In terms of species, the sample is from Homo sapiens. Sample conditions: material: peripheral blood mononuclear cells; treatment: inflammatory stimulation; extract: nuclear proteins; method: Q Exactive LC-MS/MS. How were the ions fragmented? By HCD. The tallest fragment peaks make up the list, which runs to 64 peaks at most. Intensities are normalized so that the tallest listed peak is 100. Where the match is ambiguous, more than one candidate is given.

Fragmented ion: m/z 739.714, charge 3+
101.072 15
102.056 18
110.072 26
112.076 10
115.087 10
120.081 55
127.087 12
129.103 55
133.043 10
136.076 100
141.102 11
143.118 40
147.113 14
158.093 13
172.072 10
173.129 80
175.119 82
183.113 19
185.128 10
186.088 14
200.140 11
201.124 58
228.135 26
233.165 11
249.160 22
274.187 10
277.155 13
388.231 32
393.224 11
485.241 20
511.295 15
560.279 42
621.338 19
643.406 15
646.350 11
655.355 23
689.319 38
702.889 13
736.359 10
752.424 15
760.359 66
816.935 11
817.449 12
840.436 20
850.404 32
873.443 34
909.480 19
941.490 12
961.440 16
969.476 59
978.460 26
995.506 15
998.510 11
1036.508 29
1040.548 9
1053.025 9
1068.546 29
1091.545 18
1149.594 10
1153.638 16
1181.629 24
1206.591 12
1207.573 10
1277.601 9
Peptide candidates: {"VRINGDGQEVLYLAEGDNVR": "firm"}
Explained intensity: 52%; Backbone bonds with an ion: 12 of 19; Organism: Homo sapiens; Precursor neutral mass: 2216.120 Da; Stretches of unproven order: V1-D6, G7-Q8, G16-D17
Interpreted peaks:
y1 175.119
y2 274.187
y3 388.231
y5 560.279
y6 689.319
y7 760.359
y8 873.443
y9 1036.508
y10 1149.594
b6 655.355
b8 840.436
b9 969.476
b9^2 485.241
b10 1068.546
b11 1181.629
y1-NH3 158.093
a10 1040.548
a11 1153.638
int NG 172.072
int LA 185.128
int GQ 186.088
int IN-CO 200.140
int IN 228.135
int LY-CO 249.160
int LY 277.155
Imm-Q 101.072
Imm-E 102.056
Imm-Y 136.076